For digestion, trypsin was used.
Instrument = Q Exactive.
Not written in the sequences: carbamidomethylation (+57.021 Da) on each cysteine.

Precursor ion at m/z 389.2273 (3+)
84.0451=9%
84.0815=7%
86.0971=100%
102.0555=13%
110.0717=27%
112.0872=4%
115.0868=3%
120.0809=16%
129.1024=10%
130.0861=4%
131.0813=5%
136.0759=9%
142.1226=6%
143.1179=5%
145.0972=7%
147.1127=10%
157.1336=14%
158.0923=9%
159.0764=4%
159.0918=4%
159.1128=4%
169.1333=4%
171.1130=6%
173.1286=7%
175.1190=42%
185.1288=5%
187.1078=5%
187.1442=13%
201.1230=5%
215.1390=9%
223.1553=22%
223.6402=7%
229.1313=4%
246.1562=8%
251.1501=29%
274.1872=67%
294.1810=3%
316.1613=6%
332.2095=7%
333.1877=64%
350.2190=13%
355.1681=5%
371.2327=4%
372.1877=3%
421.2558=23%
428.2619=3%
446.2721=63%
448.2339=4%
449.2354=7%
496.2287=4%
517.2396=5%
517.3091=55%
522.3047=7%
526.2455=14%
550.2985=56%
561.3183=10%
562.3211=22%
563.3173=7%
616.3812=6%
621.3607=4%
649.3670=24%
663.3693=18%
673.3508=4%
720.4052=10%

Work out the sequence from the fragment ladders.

Neutral precursor mass: 1164.660 Da, from m/z 389.2273 at charge 3+.

y ions in order from the C-terminus, measured from water plus a proton (19.018):
y1 175.1190: +156.1012 = R
y2 246.1562: +71.0372 = A
y3 333.1877: +87.0315 = S
y4 446.2721: +113.0844 = L/I
y5 517.3091: +71.0370 = A
y6 616.3812: +99.0721 = V
Between the last y ion and the whole peptide (MH+): 549.29 = residues left unassigned

Reading from the N-terminal end, the b series starts at a proton (1.007):
b2 251.1501: +250.1428 = maybe H + L/I; order not shown
b3 350.2190: +99.0689 = V
b4 421.2558: +71.0368 = A
b5 550.2985: +129.0427 = E
b6 649.3670: +99.0685 = V
b7 720.4052: +71.0382 = A

Putting the steps together: [250.1428 Da]VAEVALSAR. This is not a full sequence. L = Leu or Ile.

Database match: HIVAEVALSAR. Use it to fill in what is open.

250.1428 = HI (calculated 250.143)
The whole peptide comes to 1164.662 Da, against 1164.660 measured.

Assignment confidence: confident, 99%
Assigned peaks:
mz,ion
175.1190,y1
246.1562,y2
333.1877,y3
446.2721,y4
223.6402,y4^2
517.3091,y5
616.3812,y6
251.1501,b2
350.2190,b3
421.2558,b4
550.2985,b5
649.3670,b6
720.4052,b7
158.0923,y1-NH3
229.1313,y2-NH3
316.1613,y3-NH3
428.2619,y4-H2O
332.2095,b3-H2O
223.1553,a2
522.3047,a5
131.0813,internal SA-CO
143.1179,internal VA-CO
157.1336,internal AL-CO
159.0764,internal SA
171.1130,internal VA
173.1286,internal LS-CO
185.1288,internal AL
201.1230,internal LS
84.0451,imm(E-H2O)
86.0971,imm(L/I)
102.0555,imm(E)
110.0717,imm(H)
112.0872,imm(R-NH3)